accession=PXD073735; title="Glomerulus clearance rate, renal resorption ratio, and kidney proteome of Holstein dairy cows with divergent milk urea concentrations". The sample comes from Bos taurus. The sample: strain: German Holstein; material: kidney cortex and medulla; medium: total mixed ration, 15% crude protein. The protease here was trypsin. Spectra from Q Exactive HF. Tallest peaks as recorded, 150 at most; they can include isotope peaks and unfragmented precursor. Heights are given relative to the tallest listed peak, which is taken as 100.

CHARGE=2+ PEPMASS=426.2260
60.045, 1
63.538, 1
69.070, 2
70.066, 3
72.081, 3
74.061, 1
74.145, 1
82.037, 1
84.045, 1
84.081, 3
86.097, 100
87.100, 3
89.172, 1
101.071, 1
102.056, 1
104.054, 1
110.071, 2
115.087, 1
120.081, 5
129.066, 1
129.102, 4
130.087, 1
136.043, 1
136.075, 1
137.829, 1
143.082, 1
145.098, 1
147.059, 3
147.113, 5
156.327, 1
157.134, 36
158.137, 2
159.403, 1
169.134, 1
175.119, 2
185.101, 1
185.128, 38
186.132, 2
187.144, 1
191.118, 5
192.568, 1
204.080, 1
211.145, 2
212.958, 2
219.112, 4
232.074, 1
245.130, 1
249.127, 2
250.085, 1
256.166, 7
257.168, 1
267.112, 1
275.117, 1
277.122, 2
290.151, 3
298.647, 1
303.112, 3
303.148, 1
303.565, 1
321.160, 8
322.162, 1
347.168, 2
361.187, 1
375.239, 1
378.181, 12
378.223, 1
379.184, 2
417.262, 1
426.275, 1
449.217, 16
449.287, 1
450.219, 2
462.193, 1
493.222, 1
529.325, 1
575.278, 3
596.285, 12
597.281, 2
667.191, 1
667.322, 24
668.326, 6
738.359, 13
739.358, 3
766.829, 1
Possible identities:
1) IAAFAGC(+71.04)K | 0.99
Modified residues: propionamide on C7
Precursor error: +0.4 ppm
Backbone bonds with an ion: 7 of 7
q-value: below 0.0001
Observed mass: 850.437 Da
Order taken from the database: none
Matched peaks: 147.113: y1 +K | 321.160: y2 +C(+71.04) | 378.181: y3 +G | 449.217: y4 +A | 596.285: y5 +F | 298.647: y5(2+) | 667.322: y6 +A | 738.359: y7 +A | 185.128: b2 +IA | 256.166: b3 +A | 129.102: y1-18 | 130.087: y1-17 | 303.148: y2-18 | 157.134: a2 | 101.071: internal-AG-28 | 115.087: internal-AA-28 | 129.066: internal-AG | 143.082: internal-AA | 191.118: internal-AF-28 | 204.080: internal-GC(+71.04)-28 | 219.112: internal-AF | 232.074: internal-GC(+71.04) | 290.151: internal-AAF | 303.112: internal-AGC(+71.04) | 361.187: internal-AAFA | 84.081: K-17 immonium | 86.097: L/I immonium | 120.081: F immonium | 87.100: L/I immonium+i | 158.137: a2+i | 186.132: b2+i | 257.168: b3+i | 322.162: y2+i | 379.184: y3+i | 450.219: y4+i | 668.326: y6+i | 739.358: y7+i